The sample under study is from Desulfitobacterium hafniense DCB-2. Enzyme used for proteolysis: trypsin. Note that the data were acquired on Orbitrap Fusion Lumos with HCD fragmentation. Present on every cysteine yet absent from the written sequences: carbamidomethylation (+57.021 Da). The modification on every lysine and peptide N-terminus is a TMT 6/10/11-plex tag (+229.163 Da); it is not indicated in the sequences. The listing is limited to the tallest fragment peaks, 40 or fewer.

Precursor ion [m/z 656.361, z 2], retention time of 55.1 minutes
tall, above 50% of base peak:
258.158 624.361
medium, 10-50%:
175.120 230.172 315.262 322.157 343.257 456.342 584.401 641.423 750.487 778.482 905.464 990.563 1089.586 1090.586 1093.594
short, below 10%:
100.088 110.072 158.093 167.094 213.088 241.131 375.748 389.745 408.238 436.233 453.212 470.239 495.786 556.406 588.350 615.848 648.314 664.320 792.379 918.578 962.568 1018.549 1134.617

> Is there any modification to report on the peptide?
Yes. What should be reported: oxidation on M8.

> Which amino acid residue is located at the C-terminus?
The residue is arginine (R).

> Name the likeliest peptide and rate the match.
- ILQGHPDM(ox)R: 0.99

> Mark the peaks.
ion	m/z
y_1	175.120
y_2	322.157
b_1	343.257
b_2	456.342
b_3	584.401
b_4	641.423
b_5	778.482
b_5^2	389.745
b_7	990.563
b_7^2	495.786
y_1-NH3	158.093
y_2-CH4SO	258.158
y_4-CH4SO	470.239
y_6-CH4SO	664.320
y_7-CH4SO	792.379
y_8-CH4SO	905.464
a_1	315.262
a_3	556.406
a_5	750.487
a_7	962.568
precursor-CH4SO^2	624.361
internal LQGH	436.233
imm(H)	110.072
whole tag	230.172

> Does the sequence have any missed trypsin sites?
None present.

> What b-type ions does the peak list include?
b1, b2, b3, b4, b5 and b7.

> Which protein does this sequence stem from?
Transketolase domain protein (Dhaf_4745, B8FYY8), residues 98 to 106.